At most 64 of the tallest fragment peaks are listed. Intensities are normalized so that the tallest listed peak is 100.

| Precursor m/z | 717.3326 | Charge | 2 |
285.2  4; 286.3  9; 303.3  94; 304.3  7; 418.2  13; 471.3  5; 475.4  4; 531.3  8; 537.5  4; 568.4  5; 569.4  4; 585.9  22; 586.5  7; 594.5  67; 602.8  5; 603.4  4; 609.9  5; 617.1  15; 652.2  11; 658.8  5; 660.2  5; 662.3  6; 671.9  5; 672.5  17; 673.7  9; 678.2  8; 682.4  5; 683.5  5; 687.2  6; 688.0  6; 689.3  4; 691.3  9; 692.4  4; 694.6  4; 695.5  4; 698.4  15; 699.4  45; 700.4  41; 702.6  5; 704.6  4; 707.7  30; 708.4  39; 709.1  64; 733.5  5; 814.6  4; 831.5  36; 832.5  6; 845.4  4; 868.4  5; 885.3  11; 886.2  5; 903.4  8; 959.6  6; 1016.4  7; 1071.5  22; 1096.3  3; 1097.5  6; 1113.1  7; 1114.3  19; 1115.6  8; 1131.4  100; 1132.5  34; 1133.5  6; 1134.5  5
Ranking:
- MDNNKNWIDQR, firm
Calculated monoisotopic mass: 1432.6517 Da; Mass error: -0.8 ppm; Share of listed intensity explained: 56%; Bond coverage: 8 of 10; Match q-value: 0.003; Order not fixed by the main ion series: N6-W7, Q10-R11
What each peak is: 1131.4 -> b9 | 303.3 -> y2 | 594.5 -> y9++ | 699.4 -> b6-H2O or y5-H2O | 708.4 -> precursor-H2O++ | 831.5 -> y6 | 1132.5 -> b9 M+1 | 1114.3 -> b9-NH3 | 418.2 -> y3 | 652.2 -> y10++ | 885.3 -> b7-H2O | 286.3 -> y2-NH3 | 531.3 -> y4 | 903.4 -> b7 | 1016.4 -> b8 | 959.6 -> y7 | 832.5 -> y6 M+1 | 886.2 -> b7-H2O M+1 | 285.2 -> y2-H2O | 603.4 -> b5 | 537.5 -> y8++

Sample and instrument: Species listed for the study: Bathymodiolus thermophilus and Bathymodiolus azoricus. Conditions of this sample: material: gill tissue. Protein cleavage by trypsin. The fragment scans are low resolution (about ±0.5 m/z).